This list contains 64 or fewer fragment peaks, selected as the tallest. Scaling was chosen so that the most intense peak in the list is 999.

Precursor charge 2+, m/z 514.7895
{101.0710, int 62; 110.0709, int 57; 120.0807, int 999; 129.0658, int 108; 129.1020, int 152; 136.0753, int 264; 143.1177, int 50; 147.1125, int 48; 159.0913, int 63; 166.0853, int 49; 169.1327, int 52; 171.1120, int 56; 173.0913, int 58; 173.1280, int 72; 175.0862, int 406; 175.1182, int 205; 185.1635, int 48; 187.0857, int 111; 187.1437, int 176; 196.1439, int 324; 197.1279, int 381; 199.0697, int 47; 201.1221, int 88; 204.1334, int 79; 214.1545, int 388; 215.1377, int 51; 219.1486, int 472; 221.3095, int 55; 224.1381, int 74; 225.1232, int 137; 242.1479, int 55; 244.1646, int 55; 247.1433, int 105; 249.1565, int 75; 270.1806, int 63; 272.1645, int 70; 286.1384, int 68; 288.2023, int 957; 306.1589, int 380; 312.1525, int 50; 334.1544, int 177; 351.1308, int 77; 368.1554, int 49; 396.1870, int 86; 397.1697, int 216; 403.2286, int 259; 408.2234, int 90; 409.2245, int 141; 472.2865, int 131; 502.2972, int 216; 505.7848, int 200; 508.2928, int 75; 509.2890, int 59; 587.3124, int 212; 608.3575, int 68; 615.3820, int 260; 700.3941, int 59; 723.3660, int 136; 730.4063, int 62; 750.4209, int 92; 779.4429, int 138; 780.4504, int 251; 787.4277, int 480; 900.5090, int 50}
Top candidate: QIGDLVDLR
P(correct): 99%
Other contenders: none found
Elemental formula: C44H77N13O15
Monoisotopic mass: 1027.5662 Da
Error: -1.7 ppm
Bond coverage: 8 of 8
Cleavage: one end was not made by the enzyme
Ions assigned: 175.1182 y_1; 288.2023 y_2; 403.2286 y_3; 502.2972 y_4; 615.3820 y_5; 730.4063 y_6; 787.4277 y_7; 900.5090 y_8; 242.1479 b_2; 224.1381 b_2-H2O; 225.1232 b_2-NH3; 396.1870 b_4-H2O; 397.1697 b_4-NH3; 723.3660 b_7-H2O; 101.0710 a_1; 214.1545 a_2; 505.7848 p-H2O^2; 286.1384 internal-IGD

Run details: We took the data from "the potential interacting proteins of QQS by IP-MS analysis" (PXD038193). Biological source: Arabidopsis thaliana. Recorded for this sample: material: anthers; time: flower stage 12-15; genotype: QQS overexpression (35S:QQS-GFP); extract: anti-GFP immunoprecipitation. Protein cleavage by trypsin. Instrument = LTQ; fragmentation = HCD.